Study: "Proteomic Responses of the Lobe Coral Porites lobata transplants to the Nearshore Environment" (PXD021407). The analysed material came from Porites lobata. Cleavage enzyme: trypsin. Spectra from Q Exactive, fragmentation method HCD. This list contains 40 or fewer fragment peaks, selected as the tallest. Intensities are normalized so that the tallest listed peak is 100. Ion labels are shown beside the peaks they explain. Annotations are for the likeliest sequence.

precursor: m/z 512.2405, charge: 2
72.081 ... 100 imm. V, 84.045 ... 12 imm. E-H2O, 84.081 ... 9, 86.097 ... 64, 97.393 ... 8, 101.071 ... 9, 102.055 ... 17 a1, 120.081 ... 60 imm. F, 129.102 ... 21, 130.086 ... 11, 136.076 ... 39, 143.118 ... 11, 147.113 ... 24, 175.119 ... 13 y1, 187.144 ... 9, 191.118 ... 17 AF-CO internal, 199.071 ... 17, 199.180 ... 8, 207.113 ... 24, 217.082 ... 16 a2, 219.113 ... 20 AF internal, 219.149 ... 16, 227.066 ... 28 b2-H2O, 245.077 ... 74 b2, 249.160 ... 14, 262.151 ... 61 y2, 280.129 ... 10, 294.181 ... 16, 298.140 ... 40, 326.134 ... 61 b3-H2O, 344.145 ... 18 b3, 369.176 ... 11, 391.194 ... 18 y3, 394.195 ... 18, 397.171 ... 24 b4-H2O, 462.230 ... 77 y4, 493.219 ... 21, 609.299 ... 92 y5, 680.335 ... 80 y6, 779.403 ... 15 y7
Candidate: EDVAFAESR - almost certain
Modifications: none | Molecular formula: C43H66N12O17 | Monoisotopic mass: 1022.4669 Da | Error: -0.4 ppm | Share of listed intensity explained: 67% | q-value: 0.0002 | Protein: Urease (PLOB_00039705, A0ABN8MXF7) | Residues: 603-611 | Protein's organism: Porites lobata | Measured neutral mass: 1022.466 Da | Residues the ladder does not order: E1-D2